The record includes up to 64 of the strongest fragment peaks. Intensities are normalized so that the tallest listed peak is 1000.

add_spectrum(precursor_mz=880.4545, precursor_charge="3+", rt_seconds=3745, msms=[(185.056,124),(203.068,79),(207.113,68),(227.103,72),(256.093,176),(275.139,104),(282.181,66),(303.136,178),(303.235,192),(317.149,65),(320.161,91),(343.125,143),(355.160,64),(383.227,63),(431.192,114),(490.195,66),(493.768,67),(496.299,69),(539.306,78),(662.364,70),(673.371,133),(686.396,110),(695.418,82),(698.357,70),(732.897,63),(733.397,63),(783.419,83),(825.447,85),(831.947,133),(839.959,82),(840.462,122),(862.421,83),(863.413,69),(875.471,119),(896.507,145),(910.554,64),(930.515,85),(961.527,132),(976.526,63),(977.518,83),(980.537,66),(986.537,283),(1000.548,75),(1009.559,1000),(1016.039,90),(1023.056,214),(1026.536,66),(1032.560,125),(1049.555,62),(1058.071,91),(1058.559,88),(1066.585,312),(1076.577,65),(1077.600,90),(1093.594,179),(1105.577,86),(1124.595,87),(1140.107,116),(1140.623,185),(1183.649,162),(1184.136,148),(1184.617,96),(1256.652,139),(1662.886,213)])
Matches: {"DSASFNPELLTHILDGSPEK[Propionyl]TRR": "40%"}
Interpreted peaks: 185.056 b2-18, 203.068 b2, 227.103 internal PE, 256.093 b3-18, 343.125 b4-18, 490.195 b5-18, 493.768 y8^2, 732.897 y12^2, 733.397 y12^2 isotope, 783.419 y13^2, 825.447 y6-17, 839.959 y14^2, 840.462 y14^2 isotope, 896.507 y15^2, 986.537 y8, 1000.548 y17-18^2, 1009.559 y17^2, 1058.071 y18-17^2, 1066.585 y18^2, 1140.107 y19^2, 1183.649 y20^2

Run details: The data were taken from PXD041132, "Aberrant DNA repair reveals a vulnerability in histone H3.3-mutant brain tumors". Source organism: Homo sapiens. Conditions of this sample: strain: U2OS; material: cells (histone gel bands from total extract). The proteins underwent trypsin digestion. Run on Q Exactive HF, fragmented with HCD.